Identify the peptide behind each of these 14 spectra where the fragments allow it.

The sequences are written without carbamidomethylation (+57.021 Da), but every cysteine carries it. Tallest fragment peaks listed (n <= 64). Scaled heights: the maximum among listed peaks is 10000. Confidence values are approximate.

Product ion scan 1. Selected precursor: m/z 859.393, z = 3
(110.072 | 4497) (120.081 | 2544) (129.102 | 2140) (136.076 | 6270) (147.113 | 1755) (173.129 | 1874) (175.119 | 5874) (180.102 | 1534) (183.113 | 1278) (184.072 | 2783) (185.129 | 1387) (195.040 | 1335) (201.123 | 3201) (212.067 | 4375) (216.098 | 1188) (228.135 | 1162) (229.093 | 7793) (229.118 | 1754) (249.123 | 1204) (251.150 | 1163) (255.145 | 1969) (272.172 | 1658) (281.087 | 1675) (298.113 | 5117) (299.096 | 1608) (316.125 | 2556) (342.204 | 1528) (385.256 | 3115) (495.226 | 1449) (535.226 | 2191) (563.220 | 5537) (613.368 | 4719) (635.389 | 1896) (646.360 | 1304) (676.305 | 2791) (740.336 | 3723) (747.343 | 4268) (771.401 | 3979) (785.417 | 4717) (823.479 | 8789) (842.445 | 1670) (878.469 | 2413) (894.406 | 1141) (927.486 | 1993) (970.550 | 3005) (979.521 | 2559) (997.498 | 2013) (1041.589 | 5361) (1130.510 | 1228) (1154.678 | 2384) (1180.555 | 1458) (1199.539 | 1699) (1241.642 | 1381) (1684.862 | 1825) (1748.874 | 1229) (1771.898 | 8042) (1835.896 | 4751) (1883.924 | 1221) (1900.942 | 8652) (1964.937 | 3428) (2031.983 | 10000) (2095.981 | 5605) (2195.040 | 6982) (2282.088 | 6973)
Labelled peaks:
120.081	imm. F
136.076	imm. Y
175.119	y1+
212.067	b2-NH3+
229.093	b2+
255.145	y2-NH3+
272.172	y2+
298.113	b3-H2O+
299.096	b3-NH3+
316.125	b3+
342.204	int(VEL)
385.256	y3+
613.368	y5+
785.417	y7+
997.498	y9+
1684.862	y15-CH4SO+
1748.874	y15+
1771.898	y16-CH4SO+
1835.896	y16+
1900.942	y17-CH4SO+
1964.937	y17+
2031.983	y18-CH4SO+
2095.981	y18+
2195.040	y19-CH4SO+
2282.088	y20-CH4SO+
Putative peptide: NNSYMESSFTM[Oxidation]IRPDGDVELPR as its M+2 isotope, probability 90%; or NNSYM[Oxidation]ESSFTMIRPDGDVELPR as its M+2 isotope, probability 5%
Molecular formula: C108H168N30O39S2

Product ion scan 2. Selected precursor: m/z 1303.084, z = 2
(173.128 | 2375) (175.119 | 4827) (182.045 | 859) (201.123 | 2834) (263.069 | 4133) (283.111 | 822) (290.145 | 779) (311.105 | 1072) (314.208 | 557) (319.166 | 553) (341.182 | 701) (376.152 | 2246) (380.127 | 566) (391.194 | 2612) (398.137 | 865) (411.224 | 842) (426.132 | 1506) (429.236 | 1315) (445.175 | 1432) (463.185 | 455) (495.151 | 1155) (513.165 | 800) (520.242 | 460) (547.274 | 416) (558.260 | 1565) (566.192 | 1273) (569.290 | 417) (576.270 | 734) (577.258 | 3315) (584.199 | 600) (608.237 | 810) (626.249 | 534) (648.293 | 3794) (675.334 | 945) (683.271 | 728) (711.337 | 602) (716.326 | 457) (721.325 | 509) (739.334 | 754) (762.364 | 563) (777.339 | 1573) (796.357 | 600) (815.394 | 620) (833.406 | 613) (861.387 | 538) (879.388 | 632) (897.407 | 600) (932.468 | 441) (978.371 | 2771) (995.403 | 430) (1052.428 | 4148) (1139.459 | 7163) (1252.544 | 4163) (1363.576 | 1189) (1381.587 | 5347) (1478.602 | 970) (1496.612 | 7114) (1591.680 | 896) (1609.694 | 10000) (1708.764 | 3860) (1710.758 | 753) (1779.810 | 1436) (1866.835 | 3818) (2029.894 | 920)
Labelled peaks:
173.128	a2+
175.119	y1+
201.123	b2+
263.069	int(DM[Oxidation])
283.111	int(M[Oxidation]Y-CO)
290.145	y2+
311.105	int(M[Oxidation]Y)
314.208	b3+
376.152	int(IDM[Oxidation])
380.127	int(M[Oxidation]YS-H2O)
391.194	y3+
398.137	int(M[Oxidation]YS)
411.224	b4-H2O+
426.132	int(DM[Oxidation]Y)
429.236	b4+
513.165	int(DM[Oxidation]YS)
558.260	b5-H2O+
576.270	b5+
577.258	y5+
648.293	y6+
675.334	b6-CH4SO+
711.337	a6+
721.325	b6-H2O+
739.334	b6+
762.364	b7-CH4SO+
777.339	y7+
833.406	b8-CH4SO+
879.388	b8-H2O+
897.407	b8+
932.468	b9-CH4SO+
978.371	y8-NH3+
995.403	y8+
1052.428	y9+
1139.459	y10+
1252.544	y11+
1363.576	y12-H2O+
1381.587	y12+
1478.602	y13-H2O+
1496.612	y13+
1591.680	y14-H2O+
1609.694	y14+
1708.764	y15+
1779.810	y16+
1866.835	y17+
2029.894	y18+
Putative peptide: SLIDM[Oxidation]YSAVLDELSGW[Dioxidation]EAGETDR, probability 90%
Molecular formula: C110H169N27O44S

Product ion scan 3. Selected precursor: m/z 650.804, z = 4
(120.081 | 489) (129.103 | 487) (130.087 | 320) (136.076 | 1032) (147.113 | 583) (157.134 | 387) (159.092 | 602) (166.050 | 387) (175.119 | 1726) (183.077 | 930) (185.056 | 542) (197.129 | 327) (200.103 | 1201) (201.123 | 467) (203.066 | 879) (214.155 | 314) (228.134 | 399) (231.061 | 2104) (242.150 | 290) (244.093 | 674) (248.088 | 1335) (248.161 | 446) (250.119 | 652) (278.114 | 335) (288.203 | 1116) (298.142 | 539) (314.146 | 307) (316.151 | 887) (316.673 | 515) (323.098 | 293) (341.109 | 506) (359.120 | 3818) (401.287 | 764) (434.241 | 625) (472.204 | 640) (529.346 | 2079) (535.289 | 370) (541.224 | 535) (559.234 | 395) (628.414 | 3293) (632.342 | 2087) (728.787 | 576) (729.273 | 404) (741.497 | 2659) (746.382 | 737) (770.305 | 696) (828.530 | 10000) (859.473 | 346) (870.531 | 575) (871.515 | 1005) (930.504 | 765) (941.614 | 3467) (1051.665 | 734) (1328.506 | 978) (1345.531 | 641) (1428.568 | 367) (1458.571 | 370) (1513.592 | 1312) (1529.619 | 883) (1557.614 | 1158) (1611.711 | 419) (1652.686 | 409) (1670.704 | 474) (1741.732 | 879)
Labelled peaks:
129.103	y1-H2O+
130.087	y1-NH3+
136.076	imm. Y
147.113	y1+
159.092	imm. W
183.077	b2-NH3+
200.103	b2+
248.161	y2+
314.146	b3+
316.673	y5++
434.241	y3+
535.289	y4+
632.342	y5+
746.382	y6+
859.473	y7+
930.504	y8+
1328.506	b12+
1529.619	a14+
1557.614	b14+
1652.686	b15-H2O+
1670.704	b15+
1741.732	b16+
Putative peptide: AQNYEAALEDANQTIALNPTWTK plus a calcium ion in place of two protons (+37.947 Da), site not determined, probability 90%

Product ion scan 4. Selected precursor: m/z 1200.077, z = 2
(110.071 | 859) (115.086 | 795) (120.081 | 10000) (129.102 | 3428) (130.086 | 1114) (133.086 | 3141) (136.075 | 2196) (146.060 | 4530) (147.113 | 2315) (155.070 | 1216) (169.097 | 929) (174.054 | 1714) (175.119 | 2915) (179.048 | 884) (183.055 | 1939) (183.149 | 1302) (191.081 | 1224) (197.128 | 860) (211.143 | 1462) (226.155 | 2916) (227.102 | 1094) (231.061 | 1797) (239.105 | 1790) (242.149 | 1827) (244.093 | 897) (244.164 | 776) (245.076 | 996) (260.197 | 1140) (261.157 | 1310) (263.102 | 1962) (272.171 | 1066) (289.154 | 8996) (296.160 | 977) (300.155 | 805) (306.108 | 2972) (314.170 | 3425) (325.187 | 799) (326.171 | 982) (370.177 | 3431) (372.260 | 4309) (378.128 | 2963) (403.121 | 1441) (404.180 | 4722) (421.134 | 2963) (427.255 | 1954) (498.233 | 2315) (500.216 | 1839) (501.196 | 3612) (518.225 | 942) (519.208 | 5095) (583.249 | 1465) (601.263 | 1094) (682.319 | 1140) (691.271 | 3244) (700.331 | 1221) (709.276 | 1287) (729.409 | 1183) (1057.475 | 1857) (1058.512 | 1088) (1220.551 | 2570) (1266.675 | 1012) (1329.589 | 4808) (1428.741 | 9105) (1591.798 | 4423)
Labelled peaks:
120.081	imm. F
136.075	imm. Y
175.119	y1+
498.233	b4-NH3+
729.409	b6+
1329.589	y12+
Putative peptide: CLLQLTGPADPTGCGEGFSYVR as its M+1 isotope, probability 45%

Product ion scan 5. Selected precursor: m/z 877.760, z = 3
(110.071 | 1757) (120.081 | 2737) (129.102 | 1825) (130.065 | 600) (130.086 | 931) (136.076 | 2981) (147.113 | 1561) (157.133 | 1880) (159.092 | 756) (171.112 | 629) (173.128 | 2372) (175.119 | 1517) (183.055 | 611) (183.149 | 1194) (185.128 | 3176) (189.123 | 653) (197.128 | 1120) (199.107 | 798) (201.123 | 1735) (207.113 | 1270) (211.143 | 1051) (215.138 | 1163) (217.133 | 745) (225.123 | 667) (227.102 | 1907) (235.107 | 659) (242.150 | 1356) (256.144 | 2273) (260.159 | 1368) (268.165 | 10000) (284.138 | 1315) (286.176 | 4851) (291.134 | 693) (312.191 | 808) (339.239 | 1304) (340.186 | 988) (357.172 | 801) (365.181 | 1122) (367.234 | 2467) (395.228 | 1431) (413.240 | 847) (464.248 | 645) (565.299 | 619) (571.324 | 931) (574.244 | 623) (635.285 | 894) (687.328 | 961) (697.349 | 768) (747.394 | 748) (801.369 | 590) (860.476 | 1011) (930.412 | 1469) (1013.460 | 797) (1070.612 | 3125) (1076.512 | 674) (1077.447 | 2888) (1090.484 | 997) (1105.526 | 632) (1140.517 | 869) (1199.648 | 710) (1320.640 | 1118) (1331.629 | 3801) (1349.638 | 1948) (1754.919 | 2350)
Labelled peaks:
110.071	imm. H
120.081	imm. F
129.102	y1-H2O+
130.086	y1-NH3+
147.113	y1+
159.092	imm. W
207.113	a2+
235.107	b2+
340.186	int(EPL)
574.244	b5+
687.328	b6+
747.394	y6+
801.369	b7+
860.476	y7+
930.412	b8+
1070.612	y9+
1077.447	b9+
1199.648	y10+
Putative peptide: SFMAHLNEM[Oxidation]PWAEPLLTEQIEK as its M+1 isotope, probability 99%
Molecular formula: C118H180N28O36S2

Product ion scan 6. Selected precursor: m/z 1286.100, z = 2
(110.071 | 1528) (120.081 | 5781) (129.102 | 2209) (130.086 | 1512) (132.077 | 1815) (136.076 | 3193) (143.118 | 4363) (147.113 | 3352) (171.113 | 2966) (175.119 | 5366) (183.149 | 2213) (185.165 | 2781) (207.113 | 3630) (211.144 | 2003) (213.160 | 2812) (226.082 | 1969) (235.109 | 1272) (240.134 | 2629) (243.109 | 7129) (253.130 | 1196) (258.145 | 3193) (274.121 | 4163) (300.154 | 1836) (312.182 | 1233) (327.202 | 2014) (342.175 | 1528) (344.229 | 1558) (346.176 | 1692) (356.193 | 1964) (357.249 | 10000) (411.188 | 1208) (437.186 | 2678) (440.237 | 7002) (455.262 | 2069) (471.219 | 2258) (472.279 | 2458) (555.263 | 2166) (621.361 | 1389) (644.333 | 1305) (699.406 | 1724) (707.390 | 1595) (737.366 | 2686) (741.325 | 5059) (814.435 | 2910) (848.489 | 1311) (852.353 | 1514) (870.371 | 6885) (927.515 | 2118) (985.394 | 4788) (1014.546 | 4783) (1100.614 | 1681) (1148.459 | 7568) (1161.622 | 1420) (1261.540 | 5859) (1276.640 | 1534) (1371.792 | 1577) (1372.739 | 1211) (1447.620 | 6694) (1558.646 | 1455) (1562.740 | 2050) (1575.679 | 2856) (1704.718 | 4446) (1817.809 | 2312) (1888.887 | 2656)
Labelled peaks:
110.071	imm. H
136.076	imm. Y
175.119	y1+
185.165	a2+
213.160	b2+
243.109	int(NQ)
300.154	int(LDA)
327.202	b3+
342.175	int(VNQ)
356.193	int(NQL)
440.237	y3+
455.262	b4+
471.219	int(NQLD)
555.263	y4+
741.325	y6+
852.353	y7-H2O+
870.371	y7+
985.394	y8+
1148.459	y9+
1261.540	y10+
1447.620	y11+
1558.646	y12-NH3+
1575.679	y12+
1704.718	y13+
1817.809	y14+
Putative peptide: LVNQLDALEQWLYDEGEDQHR, probability 90%
Molecular formula: C112H167N31O39

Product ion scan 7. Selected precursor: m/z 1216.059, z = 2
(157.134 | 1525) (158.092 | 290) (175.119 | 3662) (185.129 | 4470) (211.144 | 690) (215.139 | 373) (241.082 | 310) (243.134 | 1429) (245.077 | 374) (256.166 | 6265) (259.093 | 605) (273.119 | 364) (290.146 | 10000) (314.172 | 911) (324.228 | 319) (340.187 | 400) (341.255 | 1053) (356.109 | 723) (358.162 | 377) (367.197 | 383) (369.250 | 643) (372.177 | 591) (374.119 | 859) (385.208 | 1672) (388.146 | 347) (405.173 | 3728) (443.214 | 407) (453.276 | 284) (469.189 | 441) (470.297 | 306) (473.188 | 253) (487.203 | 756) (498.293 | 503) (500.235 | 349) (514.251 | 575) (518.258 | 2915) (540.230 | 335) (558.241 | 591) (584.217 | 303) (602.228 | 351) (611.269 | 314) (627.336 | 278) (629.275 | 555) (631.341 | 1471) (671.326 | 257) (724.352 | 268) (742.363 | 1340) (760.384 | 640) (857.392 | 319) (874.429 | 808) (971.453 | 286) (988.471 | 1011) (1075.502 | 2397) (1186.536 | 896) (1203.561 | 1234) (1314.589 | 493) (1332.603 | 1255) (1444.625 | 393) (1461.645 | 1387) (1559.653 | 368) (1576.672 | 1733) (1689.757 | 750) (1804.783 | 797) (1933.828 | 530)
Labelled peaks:
157.134	a2+
158.092	y1-NH3+
175.119	y1+
185.129	b2+
215.139	int(LE-CO)
241.082	int(EE-H2O)
243.134	int(LE)
245.077	int(ED)
256.166	b3+
259.093	int(EE)
273.119	y2-NH3+
290.146	y2+
314.172	int(ALE)
341.255	a4+
356.109	int(EED-H2O)
358.162	int(EDL)
369.250	b4+
372.177	int(LEE)
374.119	int(EED)
385.208	int(AALE)
388.146	y3-NH3+
405.173	y3+
443.214	int(ALEE)
470.297	a5+
473.188	int(EDLD)
487.203	int(LEED)
498.293	b5+
518.258	y4+
627.336	b6+
631.341	y5+
724.352	b7-H2O+
742.363	b7+
760.384	y6+
874.429	y7+
988.471	y8+
1075.502	y9+
1186.536	y10-NH3+
1203.561	y10+
1314.589	y11-H2O+
1332.603	y11+
1444.625	y12-NH3+
1461.645	y12+
1559.653	y13-NH3+
1576.672	y13+
1689.757	y14+
1804.783	y15+
1933.828	y16+
Putative peptide: IAALEEDLDEEQSNNEILN[Deamidated]DR, probability 99%
Molecular formula: C99H159N27O44

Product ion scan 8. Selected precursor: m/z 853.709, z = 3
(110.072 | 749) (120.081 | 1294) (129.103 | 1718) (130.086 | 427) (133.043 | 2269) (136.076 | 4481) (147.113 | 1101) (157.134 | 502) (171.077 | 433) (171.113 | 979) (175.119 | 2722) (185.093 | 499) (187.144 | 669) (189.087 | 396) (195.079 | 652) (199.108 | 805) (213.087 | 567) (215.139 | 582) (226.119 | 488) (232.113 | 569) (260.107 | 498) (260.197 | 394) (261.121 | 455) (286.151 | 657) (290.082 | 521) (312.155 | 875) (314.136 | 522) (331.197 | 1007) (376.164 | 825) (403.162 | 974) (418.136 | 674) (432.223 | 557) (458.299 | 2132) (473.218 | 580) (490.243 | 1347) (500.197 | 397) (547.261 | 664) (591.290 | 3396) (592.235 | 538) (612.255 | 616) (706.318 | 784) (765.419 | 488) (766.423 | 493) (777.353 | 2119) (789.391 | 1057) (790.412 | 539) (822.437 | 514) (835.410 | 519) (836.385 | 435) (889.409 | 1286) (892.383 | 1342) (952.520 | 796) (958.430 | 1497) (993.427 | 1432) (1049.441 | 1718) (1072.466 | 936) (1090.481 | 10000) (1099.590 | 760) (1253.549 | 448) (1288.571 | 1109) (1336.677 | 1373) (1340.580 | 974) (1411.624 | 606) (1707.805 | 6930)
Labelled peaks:
133.043	imm. C(cam)
136.076	imm. Y
171.077	int(TS-H2O)
171.113	int(VA)
175.119	y1+
185.093	int(PS)
189.087	int(TS)
199.108	int(PT)
226.119	b2-H2O+
232.113	int(CV-CO)
260.107	int(CV)
314.136	int(PTD)
376.164	y2-NH3+
473.218	y3-NH3+
490.243	y3+
500.197	int(PTDAD)
591.290	y4+
592.235	b5+
706.318	y5+
777.353	y6+
889.409	b8+
892.383	y7+
993.427	y8+
1049.441	b9+
1072.466	y9-H2O+
1090.481	y9+
1253.549	y10+
1288.571	b12-H2O+
1340.580	y11+
1411.624	y12+
Putative peptide: KDTSCPSICVASYPTDADTPW[Dioxidation]R, probability 90%
Molecular formula: C107H163N29O40S2

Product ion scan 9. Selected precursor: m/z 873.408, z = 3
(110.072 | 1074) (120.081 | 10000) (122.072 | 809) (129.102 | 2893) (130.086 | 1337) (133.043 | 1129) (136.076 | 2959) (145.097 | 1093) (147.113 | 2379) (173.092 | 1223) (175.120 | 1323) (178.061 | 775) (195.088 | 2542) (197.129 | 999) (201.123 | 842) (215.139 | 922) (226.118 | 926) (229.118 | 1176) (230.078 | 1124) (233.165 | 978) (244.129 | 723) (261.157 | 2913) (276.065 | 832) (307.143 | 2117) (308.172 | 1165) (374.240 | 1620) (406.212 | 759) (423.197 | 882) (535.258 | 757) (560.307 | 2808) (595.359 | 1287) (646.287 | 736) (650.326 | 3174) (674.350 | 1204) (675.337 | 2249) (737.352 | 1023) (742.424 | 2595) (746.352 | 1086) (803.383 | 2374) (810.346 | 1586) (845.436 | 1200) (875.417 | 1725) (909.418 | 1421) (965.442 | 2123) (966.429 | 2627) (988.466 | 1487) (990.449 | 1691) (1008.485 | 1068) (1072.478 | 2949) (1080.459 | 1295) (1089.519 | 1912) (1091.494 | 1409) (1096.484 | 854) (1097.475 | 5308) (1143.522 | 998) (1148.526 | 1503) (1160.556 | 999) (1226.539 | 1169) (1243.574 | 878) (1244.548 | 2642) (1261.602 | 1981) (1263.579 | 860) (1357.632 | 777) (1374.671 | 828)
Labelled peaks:
110.072	imm. H
120.081	imm. F
129.102	y1-H2O+
130.086	y1-NH3+
145.097	int(TA-CO)
147.113	y1+
173.092	int(TA)
195.088	b2+
197.129	int(IT-H2O)
201.123	int(IS)
215.139	int(IT)
229.118	int(LD)
230.078	int(DN)
244.129	y2-NH3+
261.157	y2+
308.172	b3+
374.240	y3+
423.197	b4+
560.307	y5+
650.326	b6+
674.350	y6+
737.352	b7+
803.383	y7+
875.417	y16-NH3++
966.429	b9+
988.466	y9+
1072.478	y10-NH3+
1080.459	b10-NH3+
1089.519	y10+
1097.475	b10+
1143.522	y11-NH3+
1160.556	y11+
1226.539	b11-H2O+
1243.574	y12-H2O+
1244.548	b11+
1261.602	y12+
1357.632	b12+
1374.671	y13+
Putative peptide: GHLDNISN[Deamidated]NMFITATNAENGELNK, probability 50%; or GHLDNISNN[Deamidated]MFITATNAENGELNK, probability 50%

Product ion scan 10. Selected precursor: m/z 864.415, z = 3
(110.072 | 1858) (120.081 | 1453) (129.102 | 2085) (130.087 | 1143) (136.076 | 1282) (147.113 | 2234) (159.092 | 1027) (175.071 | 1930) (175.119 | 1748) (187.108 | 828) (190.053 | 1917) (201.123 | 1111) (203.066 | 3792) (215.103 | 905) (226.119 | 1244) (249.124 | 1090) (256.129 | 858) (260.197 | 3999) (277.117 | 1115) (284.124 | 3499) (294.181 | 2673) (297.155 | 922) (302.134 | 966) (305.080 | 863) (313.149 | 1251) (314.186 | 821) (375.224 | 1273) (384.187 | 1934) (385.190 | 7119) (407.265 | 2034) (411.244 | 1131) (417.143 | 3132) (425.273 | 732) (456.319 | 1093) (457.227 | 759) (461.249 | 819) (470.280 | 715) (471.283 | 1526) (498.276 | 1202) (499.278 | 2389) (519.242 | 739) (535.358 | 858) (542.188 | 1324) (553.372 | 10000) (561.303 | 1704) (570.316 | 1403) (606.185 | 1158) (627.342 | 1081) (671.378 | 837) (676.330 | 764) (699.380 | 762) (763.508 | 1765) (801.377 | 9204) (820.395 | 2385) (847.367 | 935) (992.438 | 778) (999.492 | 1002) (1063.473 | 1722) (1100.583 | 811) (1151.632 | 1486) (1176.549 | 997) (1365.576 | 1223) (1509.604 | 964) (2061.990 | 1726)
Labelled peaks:
110.072	imm. H
129.102	y1-H2O+
130.087	y1-NH3+
147.113	y1+
175.071	a2+
203.066	b2+
256.129	int(ASP)
260.197	y2+
284.124	b3-H2O+
294.181	int(PPV)
302.134	b3+
407.265	int(LPPV)
456.319	y4+
553.372	y5+
763.508	y7+
1151.632	y11+
2061.990	y19+
Putative peptide: DSVDLN[Deamidated]SSHTM[Oxidation]HVDDASPLPPVIK, probability 75%

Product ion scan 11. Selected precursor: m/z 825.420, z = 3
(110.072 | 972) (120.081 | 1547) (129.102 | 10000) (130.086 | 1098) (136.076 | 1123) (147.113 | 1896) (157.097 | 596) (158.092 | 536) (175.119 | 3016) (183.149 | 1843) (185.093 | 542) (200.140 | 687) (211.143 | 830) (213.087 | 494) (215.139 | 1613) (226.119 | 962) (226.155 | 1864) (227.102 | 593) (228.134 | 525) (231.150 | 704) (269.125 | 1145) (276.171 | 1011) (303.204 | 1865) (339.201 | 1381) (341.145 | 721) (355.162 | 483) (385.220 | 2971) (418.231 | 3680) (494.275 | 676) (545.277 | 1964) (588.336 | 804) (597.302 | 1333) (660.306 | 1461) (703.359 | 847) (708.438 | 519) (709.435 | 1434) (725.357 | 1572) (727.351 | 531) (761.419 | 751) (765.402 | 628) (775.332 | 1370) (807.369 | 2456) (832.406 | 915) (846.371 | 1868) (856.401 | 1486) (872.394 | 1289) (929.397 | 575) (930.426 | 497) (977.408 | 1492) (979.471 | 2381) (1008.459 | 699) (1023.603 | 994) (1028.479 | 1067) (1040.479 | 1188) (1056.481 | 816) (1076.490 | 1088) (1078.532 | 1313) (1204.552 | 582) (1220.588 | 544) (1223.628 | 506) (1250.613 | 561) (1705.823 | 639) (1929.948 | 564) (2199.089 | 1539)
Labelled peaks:
120.081	imm. F
129.102	y1-H2O+
130.086	y1-NH3+
147.113	y1+
269.125	int(PGN)
276.171	b2+
303.204	y3+
355.162	int(PEQ)
385.220	b7++
418.231	y4+
494.275	int(PGNPK)
588.336	y6+
703.359	y7+
832.406	y8+
979.471	y9+
1078.532	y10+
1705.823	y15+
2199.089	y20+
Putative peptide: KFPGNPKPEQCLVFEDAVN[Deamidated]GVK, probability 90%
Molecular formula: C111H172N28O34S; Protein: pseudouridine 5'-phosphatase (LOC118277999, A0A2H1WMW9)

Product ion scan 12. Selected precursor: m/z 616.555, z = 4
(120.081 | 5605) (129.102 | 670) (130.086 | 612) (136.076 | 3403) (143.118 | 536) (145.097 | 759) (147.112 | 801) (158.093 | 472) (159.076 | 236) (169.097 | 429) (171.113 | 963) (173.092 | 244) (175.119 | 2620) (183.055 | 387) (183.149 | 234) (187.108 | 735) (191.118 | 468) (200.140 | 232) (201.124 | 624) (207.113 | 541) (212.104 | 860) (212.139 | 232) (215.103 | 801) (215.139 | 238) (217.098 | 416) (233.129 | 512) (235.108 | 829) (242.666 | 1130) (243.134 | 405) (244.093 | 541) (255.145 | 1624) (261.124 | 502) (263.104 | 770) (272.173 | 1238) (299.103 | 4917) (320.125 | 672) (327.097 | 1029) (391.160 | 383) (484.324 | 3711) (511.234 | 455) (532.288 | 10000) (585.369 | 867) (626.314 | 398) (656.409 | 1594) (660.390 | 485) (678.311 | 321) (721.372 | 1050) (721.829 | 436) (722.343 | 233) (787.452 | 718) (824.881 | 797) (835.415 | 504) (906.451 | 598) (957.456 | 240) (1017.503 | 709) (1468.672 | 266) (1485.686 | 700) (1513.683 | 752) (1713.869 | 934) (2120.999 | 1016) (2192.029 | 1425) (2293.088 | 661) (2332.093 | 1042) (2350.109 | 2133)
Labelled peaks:
136.076	imm. Y
143.118	a2+
158.093	y1-NH3+
171.113	b2+
175.119	y1+
242.666	y4++
484.324	y4+
585.369	y5+
656.409	y6+
787.452	y7+
1513.683	b16+
2120.999	y20+
2192.029	y21+
2293.088	y22+
2332.093	y23-H2O+
2350.109	y23+
Putative peptide: LGTAYEDAAIATGLGAYMATPLVR + a potassium ion in place of a proton (+37.956 Da) (site open), probability 40%

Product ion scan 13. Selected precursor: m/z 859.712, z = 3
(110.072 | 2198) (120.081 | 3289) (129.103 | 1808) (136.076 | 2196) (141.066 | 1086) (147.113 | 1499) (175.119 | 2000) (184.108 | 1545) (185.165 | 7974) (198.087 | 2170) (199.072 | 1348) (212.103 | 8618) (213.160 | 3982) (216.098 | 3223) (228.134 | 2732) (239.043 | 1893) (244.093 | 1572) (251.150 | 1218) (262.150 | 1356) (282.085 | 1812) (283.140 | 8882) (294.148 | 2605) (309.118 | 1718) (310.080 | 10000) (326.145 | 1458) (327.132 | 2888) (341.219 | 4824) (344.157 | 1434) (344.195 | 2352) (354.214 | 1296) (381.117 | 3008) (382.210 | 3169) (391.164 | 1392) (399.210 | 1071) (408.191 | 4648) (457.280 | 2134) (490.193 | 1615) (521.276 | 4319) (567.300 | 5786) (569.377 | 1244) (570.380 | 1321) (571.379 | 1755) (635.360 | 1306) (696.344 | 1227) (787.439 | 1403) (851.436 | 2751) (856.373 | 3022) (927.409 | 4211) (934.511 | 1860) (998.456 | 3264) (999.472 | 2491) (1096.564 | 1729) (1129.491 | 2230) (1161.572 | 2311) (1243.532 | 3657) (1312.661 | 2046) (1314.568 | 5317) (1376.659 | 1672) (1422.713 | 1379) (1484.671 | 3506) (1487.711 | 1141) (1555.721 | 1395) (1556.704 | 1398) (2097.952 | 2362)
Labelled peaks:
110.072	imm. H
141.066	b2-H3PO4+
175.119	y1+
212.103	b3-H3PO4+
228.134	int(AVG)
239.043	b2+
244.093	int(GEG)
262.150	y2+
282.085	a3+
283.140	b4-H3PO4+
310.080	b3+
381.117	b4+
382.210	b5-H3PO4+
399.210	y3+
567.300	y5+
696.344	y6+
856.373	y7+
927.409	y8+
998.456	y9+
1129.491	y10+
1243.532	y11+
1314.568	y12+
1484.671	y14+
1555.721	y15+
2097.952	y21+
Putative peptide: S[Phospho]AAAVGEGGELAGLANMAACEPAHSR, probability 95%
Molecular formula: C101H166N33O40PS2

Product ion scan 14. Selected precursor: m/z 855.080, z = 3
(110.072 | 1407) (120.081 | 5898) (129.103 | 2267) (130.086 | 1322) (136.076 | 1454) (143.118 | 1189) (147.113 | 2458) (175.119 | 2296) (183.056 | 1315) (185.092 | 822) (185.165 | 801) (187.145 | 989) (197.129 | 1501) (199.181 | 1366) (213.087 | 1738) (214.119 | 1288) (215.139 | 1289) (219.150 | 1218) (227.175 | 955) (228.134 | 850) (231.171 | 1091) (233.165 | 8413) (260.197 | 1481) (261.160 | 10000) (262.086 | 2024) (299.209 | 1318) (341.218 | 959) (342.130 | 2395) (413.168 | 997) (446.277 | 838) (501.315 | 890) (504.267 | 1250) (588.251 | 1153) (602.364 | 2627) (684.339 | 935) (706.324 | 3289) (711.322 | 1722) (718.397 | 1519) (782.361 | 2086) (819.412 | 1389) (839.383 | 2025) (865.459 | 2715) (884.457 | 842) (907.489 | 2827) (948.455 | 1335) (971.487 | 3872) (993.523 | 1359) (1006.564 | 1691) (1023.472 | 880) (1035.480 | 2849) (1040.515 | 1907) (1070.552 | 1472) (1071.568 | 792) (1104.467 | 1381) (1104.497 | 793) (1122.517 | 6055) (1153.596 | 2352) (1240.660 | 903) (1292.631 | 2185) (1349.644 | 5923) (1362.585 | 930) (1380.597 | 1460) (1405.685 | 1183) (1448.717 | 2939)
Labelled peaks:
110.072	imm. H
129.103	y1-H2O+
130.086	y1-NH3+
136.076	imm. Y
147.113	y1+
187.145	a2+
197.129	b2-H2O+
215.139	b2+
260.197	y2+
684.339	y5+
711.322	b6+
782.361	b7+
839.383	b8+
884.457	y7+
907.489	y8-CH4SO+
971.487	y8+
1006.564	y9-CH4SO+
1023.472	b10+
1070.552	y9+
1240.660	y11+
1362.585	b14-H2O+
1380.597	b14+
Putative peptide: LTACHQAGPSN[Deamidated]GQGLVSSLM[Oxidation]NYLK, probability 95%
Molecular formula: C108H175N31O37S2

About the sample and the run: Species listed for the study: Spodoptera frugiperda and Trichoplusia ni. Proteolytic enzyme: trypsin. Peaks come from MaxQuant's processed lists, in which most multiply charged fragments are given as 1+.